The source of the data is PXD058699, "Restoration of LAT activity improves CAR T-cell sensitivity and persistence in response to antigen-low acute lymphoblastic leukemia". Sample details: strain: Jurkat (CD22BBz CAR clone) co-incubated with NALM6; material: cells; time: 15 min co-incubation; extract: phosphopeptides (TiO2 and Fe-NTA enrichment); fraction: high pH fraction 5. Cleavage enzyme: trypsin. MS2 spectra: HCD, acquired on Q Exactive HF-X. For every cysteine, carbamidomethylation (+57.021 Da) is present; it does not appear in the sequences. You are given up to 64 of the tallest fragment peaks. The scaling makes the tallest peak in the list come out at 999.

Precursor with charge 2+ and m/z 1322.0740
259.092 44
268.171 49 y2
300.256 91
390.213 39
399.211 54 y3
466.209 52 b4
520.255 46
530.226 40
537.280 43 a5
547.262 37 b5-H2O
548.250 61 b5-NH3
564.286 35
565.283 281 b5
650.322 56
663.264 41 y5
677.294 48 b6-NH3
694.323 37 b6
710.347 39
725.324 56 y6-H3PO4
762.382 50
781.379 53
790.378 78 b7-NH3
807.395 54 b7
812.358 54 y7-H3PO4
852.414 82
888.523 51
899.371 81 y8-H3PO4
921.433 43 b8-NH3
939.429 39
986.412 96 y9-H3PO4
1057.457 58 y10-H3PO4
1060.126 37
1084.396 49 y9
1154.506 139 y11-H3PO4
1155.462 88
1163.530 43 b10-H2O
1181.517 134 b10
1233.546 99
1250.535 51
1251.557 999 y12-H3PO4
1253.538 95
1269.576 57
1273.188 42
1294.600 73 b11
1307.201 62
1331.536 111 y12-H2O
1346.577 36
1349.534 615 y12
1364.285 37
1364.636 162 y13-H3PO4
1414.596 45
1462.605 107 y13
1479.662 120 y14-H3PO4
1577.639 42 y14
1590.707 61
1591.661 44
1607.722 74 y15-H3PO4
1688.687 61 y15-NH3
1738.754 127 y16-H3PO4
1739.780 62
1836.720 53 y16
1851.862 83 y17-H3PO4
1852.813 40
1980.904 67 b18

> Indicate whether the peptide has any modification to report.
Yes. Modification(s): phosphorylation on S20 and a heavy SILAC label on R23.

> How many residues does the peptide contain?
Length: 23 residues.

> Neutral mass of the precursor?
Neutral mass = 2 × (m/z − 1.00728) = 2642.133 Da.

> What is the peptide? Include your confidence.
{"FFGNVELMQDLPPASSSCPS(+79.97)MSR(+6.02)": "probable"}

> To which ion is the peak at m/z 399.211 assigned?
At m/z 399.211: y3, corresponding to the last 3 residues (MSR), charge 1+.

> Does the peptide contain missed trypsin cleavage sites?
No site was missed.

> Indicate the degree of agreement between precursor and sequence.
That is an error of +0.9 ppm, since the calculated m/z is 1322.0729.

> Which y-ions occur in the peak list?
y2, y3, y5, y9, y12, y13, y14 and y16.